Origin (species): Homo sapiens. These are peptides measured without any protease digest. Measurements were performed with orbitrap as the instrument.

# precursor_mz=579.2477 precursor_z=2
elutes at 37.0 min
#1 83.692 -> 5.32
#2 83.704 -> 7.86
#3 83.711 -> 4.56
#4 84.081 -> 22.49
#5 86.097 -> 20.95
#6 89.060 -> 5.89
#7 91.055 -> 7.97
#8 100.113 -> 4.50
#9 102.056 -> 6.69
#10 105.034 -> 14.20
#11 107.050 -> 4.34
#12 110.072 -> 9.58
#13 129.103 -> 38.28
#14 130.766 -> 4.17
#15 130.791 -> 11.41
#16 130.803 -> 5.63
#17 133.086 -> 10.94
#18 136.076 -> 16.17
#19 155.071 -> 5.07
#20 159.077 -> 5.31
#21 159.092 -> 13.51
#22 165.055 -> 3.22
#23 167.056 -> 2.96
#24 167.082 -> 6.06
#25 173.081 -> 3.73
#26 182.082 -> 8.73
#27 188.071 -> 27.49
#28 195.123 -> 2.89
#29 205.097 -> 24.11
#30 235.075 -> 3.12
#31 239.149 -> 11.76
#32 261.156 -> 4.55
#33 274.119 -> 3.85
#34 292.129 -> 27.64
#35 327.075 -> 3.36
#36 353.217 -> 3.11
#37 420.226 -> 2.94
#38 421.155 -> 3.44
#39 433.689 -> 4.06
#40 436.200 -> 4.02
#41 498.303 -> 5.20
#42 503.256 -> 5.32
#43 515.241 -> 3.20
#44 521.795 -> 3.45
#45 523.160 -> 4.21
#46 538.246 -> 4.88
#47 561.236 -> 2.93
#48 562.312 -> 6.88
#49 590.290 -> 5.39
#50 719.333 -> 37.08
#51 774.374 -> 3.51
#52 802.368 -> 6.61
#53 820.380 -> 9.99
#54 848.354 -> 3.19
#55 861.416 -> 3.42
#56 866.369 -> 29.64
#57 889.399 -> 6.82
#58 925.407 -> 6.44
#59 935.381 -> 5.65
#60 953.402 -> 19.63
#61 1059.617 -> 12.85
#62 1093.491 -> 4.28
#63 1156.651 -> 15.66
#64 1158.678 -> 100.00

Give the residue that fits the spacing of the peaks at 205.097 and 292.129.
Gap of 87.032 observed, consistent with residue mass 87.032 for serine (S).

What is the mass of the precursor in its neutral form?
M = (m/z − 1.00728) × 2 = 1156.481 Da.

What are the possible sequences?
{"ASRTSSEM(+15.99)SW": "very high"}

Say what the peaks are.
imm. E at 102.056, b_2+ at 159.077, imm. W at 159.092, y_1+ at 205.097, y_2-H2O+ at 274.119, y_2+ at 292.129, y_3-H2O+ at 421.155, b_8++ at 433.689, b_5+ at 503.256, b_6+ at 590.290, b_7+ at 719.333, b_8-CH4SO+ at 802.368, b_8-H2O+ at 848.354, b_8+ at 866.369, b_9-CH4SO+ at 889.399, a_9+ at 925.407, b_9-H2O+ at 935.381, b_9+ at 953.402

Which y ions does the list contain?
y1 and y2.

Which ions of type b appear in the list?
b2, b5, b6, b7, b8 and b9.

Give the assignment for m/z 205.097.
m/z 205.097: y_1+, the last residue (W), charge 1+.

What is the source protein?
Thioredoxin-interacting protein (TXNIP, Q9H3M7), residues 310 to 319.